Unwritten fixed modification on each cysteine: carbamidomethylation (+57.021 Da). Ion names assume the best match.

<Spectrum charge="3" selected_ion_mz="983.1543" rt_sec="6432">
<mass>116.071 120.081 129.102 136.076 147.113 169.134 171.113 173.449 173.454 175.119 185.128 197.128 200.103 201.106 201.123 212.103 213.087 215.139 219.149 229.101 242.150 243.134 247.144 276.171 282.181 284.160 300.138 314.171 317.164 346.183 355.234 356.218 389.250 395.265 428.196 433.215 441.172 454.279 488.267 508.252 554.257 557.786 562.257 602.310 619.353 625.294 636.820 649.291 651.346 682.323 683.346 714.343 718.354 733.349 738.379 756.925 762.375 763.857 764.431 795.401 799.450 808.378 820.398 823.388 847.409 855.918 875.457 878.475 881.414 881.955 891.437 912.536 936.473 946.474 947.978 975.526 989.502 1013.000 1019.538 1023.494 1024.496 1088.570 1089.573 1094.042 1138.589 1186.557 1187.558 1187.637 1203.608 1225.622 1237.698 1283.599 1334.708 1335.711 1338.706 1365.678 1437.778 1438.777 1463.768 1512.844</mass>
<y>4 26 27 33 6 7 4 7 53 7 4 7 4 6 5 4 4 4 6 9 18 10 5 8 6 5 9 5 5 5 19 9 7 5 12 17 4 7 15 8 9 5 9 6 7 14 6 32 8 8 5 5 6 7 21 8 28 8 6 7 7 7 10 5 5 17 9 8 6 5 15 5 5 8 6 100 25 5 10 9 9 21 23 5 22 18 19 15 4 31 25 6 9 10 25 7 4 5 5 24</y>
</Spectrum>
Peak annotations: [(175.119, "y1 +R"), (346.183, "y3 +GN"), (433.215, "y4 +S"), (562.257, "y5 +E"), (649.291, "y6 +S"), (762.375, "y7 +L"), (875.457, "y8 +L"), (989.502, "y9 +N"), (1088.570, "y10 +V"), (1187.637, "y11 +V"), (1334.708, "y12 +F"), (441.172, "b4"), (554.257, "b5 +L"), (625.294, "b6 +A"), (738.379, "b7 +I"), (795.401, "b8 +G"), (1023.494, "b10 +PM"), (1186.557, "b11 +Y"), (1283.599, "b12 +P"), (242.150, "int. AIG"), (300.138, "int. PMA"), (355.234, "int. LAIG"), (428.196, "int. PMAQ"), (120.081, "immonium F"), (136.076, "immonium Y"), (1024.496, "b10 iso1"), (1089.573, "y10 iso1"), (1187.558, "b11 iso1"), (1335.711, "y12 iso1")]
Peptide matches:
1. STDHLAIGPMYPMAQFVVNLLSESGNR, probability 0.99
Modifications: none; Molecular formula: C129H203N35O40S2; Share of listed intensity explained: 38%; From protein: Flagellar protein FliL (fliL, A0AA86DZ43); Taxon: Sulfurospirillum multivorans; Residues the ladder does not order: S1-H4, P9-M10, M13-Q15, G25-N26

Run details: Species listed for the study: Sulfurospirillum multivorans and Sulfurospirillum cavolei NBRC 109482. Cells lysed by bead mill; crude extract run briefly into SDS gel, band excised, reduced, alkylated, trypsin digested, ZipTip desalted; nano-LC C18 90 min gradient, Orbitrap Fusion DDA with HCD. Cleaved with trypsin. Acquisition details: instrument Orbitrap Fusion, fragmentation HCD.